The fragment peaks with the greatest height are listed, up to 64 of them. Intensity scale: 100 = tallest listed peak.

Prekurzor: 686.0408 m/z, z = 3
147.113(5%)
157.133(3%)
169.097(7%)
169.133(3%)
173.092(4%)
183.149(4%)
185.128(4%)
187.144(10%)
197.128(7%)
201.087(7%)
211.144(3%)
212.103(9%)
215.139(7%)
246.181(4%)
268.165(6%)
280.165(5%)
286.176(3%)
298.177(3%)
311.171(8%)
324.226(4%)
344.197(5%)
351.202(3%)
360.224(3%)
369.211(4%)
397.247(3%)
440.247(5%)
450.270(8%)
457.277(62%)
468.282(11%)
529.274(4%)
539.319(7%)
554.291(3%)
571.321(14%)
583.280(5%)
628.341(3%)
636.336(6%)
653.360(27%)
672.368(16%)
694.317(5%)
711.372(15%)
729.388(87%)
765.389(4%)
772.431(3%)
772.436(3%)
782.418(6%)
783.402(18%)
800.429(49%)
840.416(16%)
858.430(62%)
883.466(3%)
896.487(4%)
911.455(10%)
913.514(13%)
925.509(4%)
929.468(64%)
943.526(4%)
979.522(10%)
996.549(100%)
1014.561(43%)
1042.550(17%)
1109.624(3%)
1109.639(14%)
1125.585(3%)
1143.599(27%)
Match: APVTVANFITLAEGTNPNVK
Chance of being right: 99%
Chemical formula: C92H150N24O29 | Calculated mass: 2055.1001 Da | Mass error: +0.3 ppm | Bonds covered: 18 of 19 | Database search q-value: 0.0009 | Neutral mass: 2055.101 Da | Order not shown by the fragments: A1-P2
Marked peaks:
* 147.113 = y1
* 157.133 = LA-CO internal
* 169.097 = b2
* 169.133 = PV-CO internal
* 173.092 = AE-CO internal
* 185.128 = LA internal
* 187.144 = IT-CO internal
* 197.128 = PV internal
* 201.087 = AE internal
* 212.103 = NP internal
* 215.139 = IT internal
* 246.181 = y2
* 268.165 = b3
* 280.165 = PVT-H2O internal
* 286.176 = TLA internal
* 298.177 = PVT internal
* 311.171 = PNV internal
* 351.202 = b4-H2O
* 360.224 = y3
* 369.211 = b4
* 397.247 = PVTV internal
* 440.247 = y4-NH3
* 450.270 = b5-H2O
* 457.277 = y4
* 468.282 = b5
* 539.319 = b6
* 554.291 = y5-NH3
* 571.321 = y5
* 636.336 = b7-NH3
* 653.360 = b7
* 672.368 = y6
* 711.372 = y7-H2O
* 729.388 = y7
* 772.436 = a8
* 782.418 = b8-H2O
* 783.402 = b8-NH3
* 800.429 = b8
* 840.416 = y8-H2O
* 858.430 = y8
* 896.487 = b9-NH3
* 911.455 = y9-H2O
* 913.514 = b9
* 929.468 = y9
* 996.549 = b10-H2O
* 1014.561 = b10
* 1042.550 = y10
* 1109.639 = b11-H2O
* 1125.585 = y11-H2O
* 1143.599 = y11

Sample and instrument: The sample is from Flavobacterium johnsoniae. Experimental condition: strain: CJ1827 (streptomycin-resistant derivative of ATCC 17061); material: cell lysate; medium: Casitone Yeast Extract (CYE); extract: anti-GFP co-immunoprecipitation after DSSO cross-linking. Digestion enzyme: trypsin. Recorded on Q Exactive Plus. Fragment m/z values are singly charged equivalents where a charge could be assigned, and as recorded otherwise.